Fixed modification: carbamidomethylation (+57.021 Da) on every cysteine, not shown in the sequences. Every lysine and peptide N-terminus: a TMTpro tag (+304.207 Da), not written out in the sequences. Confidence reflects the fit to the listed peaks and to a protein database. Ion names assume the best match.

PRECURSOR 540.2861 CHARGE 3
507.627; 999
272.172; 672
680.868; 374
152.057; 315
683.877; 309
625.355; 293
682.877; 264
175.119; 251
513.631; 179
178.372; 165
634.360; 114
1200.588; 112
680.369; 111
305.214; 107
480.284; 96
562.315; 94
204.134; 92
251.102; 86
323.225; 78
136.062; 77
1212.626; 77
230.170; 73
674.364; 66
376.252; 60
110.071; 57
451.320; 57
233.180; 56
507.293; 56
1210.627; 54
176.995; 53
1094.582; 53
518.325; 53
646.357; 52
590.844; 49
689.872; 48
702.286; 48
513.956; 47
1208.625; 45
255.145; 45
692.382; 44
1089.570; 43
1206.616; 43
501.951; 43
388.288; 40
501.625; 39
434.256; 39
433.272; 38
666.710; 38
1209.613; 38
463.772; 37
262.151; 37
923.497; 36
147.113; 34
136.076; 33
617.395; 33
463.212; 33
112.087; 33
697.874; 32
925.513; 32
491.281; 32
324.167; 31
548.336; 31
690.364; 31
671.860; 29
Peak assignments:
* 175.119 = y1
* 272.172 = y2
* 376.252 = b1
* 562.315 = b3
* 590.844 = b6++
* 255.145 = y2-NH3
* 480.284 = y6-H3PO4++
* 625.355 = b7-H3PO4++
* 507.627 = parent-H3PO4+++
* 112.087 = immonium R-NH3
* 305.214 = cleaved tag
Likeliest peptide: AADEKGS(+79.97)PR
Chance of being right: 99%
PTMs: phosphorylation on S7
Calculated mass: 1617.8373 Da
Mass error: -0.5 ppm
Explained intensity: 40%
Source protein: Splicing regulatory glutamine/lysine-rich protein 1 (Srek1, Q8BZX4)
Residues: 459-467
Observed mass: 1617.836 Da
Order not shown by the fragments: A2-D3, E4-G6

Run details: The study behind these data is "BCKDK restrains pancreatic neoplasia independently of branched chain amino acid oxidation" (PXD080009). Organism of origin: Mus musculus. Experimental condition: material: pancreas tissue; extract: phosphopeptide enrichment (Fe-NTA). For digestion, trypsin was used. MS/MS on Orbitrap Fusion Lumos, fragmentation by HCD.